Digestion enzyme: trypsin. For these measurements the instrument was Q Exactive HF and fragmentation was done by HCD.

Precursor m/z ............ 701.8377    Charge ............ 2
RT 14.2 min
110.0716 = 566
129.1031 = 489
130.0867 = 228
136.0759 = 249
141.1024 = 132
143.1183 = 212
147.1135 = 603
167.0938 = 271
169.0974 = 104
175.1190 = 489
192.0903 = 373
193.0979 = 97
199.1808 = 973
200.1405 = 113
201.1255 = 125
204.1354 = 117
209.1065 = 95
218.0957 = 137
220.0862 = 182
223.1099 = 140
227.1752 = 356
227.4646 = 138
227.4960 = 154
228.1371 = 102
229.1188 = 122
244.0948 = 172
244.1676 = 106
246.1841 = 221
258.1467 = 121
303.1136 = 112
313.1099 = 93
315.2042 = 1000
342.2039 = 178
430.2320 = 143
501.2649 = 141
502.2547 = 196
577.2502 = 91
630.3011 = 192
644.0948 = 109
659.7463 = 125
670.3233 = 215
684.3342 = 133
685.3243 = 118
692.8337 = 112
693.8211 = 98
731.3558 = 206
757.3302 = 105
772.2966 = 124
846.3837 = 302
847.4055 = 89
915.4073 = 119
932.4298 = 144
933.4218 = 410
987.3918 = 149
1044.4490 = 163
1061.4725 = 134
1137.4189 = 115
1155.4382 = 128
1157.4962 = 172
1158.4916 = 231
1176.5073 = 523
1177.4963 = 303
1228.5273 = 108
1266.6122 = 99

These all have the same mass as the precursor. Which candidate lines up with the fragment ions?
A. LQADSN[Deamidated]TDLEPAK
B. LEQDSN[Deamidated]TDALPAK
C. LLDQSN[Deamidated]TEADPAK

C, which is LLDQSN[Deamidated]TEADPAK.

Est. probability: 99%
Peak assignments: y1+ +K 147.1135, y3+ +PA 315.2042, y4+ +D 430.2320, y5+ +A 501.2649, y6+ +E 630.3011, y7+ +T 731.3558, y8+ +N[Deamidated] 846.3837, y9+ +S 933.4218, y10+ +Q 1061.4725, y11+ +D 1176.5073, b2+ +LL 227.1752, b3+ +D 342.2039, y1-H2O+ 129.1031, y1-NH3+ 130.0867, y2-H2O+ 200.1405, y2-NH3+ 201.1255, y9-H2O+ 915.4073, y10-NH3+ 1044.4490, y11-H2O+ 1158.4916, a2+ 199.1808, precursor-H2O++ 692.8337, internal-PA-CO 141.1024, internal-PA 169.0974, internal-LD 229.1188, internal-DQ 244.0948